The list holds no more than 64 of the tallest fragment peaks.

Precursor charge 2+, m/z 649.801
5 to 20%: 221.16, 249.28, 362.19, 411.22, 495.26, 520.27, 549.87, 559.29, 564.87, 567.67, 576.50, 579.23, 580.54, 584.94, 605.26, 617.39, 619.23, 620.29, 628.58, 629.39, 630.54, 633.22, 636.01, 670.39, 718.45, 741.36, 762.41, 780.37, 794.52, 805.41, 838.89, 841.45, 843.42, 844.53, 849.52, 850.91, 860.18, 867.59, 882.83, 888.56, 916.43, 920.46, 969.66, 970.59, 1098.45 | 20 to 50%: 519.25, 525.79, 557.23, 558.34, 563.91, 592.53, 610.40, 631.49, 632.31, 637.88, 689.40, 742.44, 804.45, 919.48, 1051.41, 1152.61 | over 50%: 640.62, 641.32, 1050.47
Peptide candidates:
#1 FTMDDGLSDAVK: 0.99
Modified residues: none; Monoisotopic mass: 1297.5860 Da; Backbone bonds with an ion: 9 of 11; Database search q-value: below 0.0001; Measured neutral mass: 1297.587 Da; Stretches of unproven order: D9-V11
Peak identities: {"519.25": "y(5)", "632.31": "y(6)", "689.40": "y(7)", "804.45": "y(8)", "919.48": "y(9)", "1050.47": "y(10)", "525.79": "y(10)(2+)", "576.50": "y(11)(2+)", "249.28": "b(2)", "495.26": "b(4)", "610.40": "b(5)", "780.37": "b(7)", "867.59": "b(8)", "1152.61": "b(11)", "362.19": "b(3)-H2O", "762.41": "b(7)-H2O", "221.16": "a(2)", "640.62": "prec-H2O(2+)", "520.27": "y(5) M+1", "633.22": "y(6) M+1", "805.41": "y(8) M+1", "920.46": "y(9) M+1", "1051.41": "y(10) M+1"}

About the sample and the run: Species in the dataset: Bathymodiolus thermophilus and Bathymodiolus azoricus. Conditions of this sample: material: gill tissue. The peptides come from proteins digested with trypsin. Fragment tolerance: 0.5 m/z.